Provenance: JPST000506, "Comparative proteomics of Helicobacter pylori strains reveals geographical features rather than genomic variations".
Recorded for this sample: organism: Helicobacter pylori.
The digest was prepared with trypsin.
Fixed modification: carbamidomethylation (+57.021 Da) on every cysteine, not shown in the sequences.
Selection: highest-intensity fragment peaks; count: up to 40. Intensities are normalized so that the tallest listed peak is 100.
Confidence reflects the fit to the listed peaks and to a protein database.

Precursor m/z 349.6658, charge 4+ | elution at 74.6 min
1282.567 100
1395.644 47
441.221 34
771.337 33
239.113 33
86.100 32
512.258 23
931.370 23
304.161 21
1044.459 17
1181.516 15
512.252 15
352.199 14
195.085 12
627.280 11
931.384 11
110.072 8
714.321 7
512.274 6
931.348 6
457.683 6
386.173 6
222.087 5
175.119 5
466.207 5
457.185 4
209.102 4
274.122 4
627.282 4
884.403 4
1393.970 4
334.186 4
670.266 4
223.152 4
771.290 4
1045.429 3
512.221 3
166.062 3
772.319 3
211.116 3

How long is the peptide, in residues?
Number of residues: 12.

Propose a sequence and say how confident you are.
ITHICGSDAHER, confident, 99%

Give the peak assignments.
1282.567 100 y11
1395.644 47 p
441.221 34 y3
771.337 33 y7
239.113 33 int. TH
86.100 32 none
512.258 23 y4
931.370 23 y8
304.161 21 y2
1044.459 17 y9
1181.516 15 y10
512.252 15 none
352.199 14 b3
195.085 12 none
627.280 11 none
931.384 11 none
110.072 8 imm(H)
714.321 7 y6
512.274 6 none
931.348 6 none
457.683 6 y8-NH3^2
386.173 6 y7^2
222.087 5 none
175.119 5 y1
466.207 5 none
457.185 4 y8-H2O^2
209.102 4 int. AH
274.122 4 int. IC
627.282 4 y5
884.403 4 b8
1393.970 4 none
334.186 4 b3-H2O
670.266 4 none
223.152 4 none
771.290 4 none
1045.429 3 none
512.221 3 none
166.062 3 none
772.319 3 none
211.116 3 none

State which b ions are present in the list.
b3 and b8.